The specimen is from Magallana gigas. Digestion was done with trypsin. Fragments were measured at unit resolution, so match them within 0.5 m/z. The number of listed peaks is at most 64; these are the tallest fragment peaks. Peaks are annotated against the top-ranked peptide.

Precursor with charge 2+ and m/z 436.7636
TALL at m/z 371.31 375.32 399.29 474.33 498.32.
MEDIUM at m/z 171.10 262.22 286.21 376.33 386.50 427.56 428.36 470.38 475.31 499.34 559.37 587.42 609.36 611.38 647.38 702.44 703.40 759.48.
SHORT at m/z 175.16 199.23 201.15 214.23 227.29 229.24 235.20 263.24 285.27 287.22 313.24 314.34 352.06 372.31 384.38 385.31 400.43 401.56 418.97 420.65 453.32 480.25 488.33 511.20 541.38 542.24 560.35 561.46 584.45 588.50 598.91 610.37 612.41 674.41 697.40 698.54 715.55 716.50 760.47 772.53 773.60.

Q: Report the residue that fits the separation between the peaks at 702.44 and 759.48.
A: Gap 57.04: glycine (G), residue mass 57.02.

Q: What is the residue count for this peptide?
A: Its length is 8 residues.

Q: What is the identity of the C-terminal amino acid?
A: The residue is arginine (R).

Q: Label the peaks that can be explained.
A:
ion	m/z
y(1) +R	175.16
y(2) +S	262.22
y(3) +I	375.32
y(4) +V	474.33
y(5) +I	587.42
y(6) +D	702.44
y(7) +G	759.48
b(2) +LG	171.10
b(3) +D	286.21
b(4) +I	399.29
b(5) +V	498.32
b(6) +I	611.38
b(7) +S	698.54
b(5)-H2O	480.25
a(5)	470.38
y(7)-H2O(2+) or a(4)	371.31
y(3) M+1	376.33
b(4) M+1	400.43
y(4) M+1	475.31
b(5) M+1	499.34
y(5) M+1	588.50
b(6) M+1	612.41
y(6) M+1	703.40
y(7) M+1	760.47

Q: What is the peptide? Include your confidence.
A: {"LGDIVISR": "secure"}